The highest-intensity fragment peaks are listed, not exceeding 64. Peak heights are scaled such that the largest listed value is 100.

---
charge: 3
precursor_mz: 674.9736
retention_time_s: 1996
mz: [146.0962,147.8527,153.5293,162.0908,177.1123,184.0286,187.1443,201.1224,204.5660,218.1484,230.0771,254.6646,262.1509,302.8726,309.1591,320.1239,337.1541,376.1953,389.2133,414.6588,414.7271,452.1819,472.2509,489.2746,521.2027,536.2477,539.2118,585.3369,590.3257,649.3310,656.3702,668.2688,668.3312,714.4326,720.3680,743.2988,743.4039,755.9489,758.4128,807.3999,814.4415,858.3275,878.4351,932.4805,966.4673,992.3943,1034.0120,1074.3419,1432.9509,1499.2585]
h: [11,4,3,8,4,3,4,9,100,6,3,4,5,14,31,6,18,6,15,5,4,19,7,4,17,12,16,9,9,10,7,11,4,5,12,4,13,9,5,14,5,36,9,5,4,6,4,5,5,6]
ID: (+26)-YFDSFGDLSSASAIM(ox)GNAK
Conf.: 90%
Modifications: an acetaldehyde adduct on the N-terminus and oxidation on M15
Calculated monoisotopic mass: 2021.9041 Da
Precursor error: -2.5 ppm
Bond coverage: 12 of 18
Residues the ladder does not order: Y1-F2, F5-G6, L8-S10, G16-N17, A18-K19
Assigned peaks: y2 (218.15), y4 (389.21), y5 (536.25), y6 (649.33), y7 (720.37), y8 (807.40), y9 (878.44), b2 (337.15), b3 (452.18), b4 (539.21), b6 (743.30), b7 (858.33), y2-NH3 (201.12), y5-CH4SO (472.25), y6-CH4SO (585.34), y7-CH4SO (656.37), y8-CH4SO (743.40), y9-CH4SO (814.44), b4-H2O (521.20), b5-H2O (668.27), a1 (162.09), a2 (309.16), int. FGD (320.12)

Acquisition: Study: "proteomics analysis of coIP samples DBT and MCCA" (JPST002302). Taxon: Mus musculus. Peptides were generated by digestion with trypsin. Instrument: Q Exactive; fragmentation: HCD.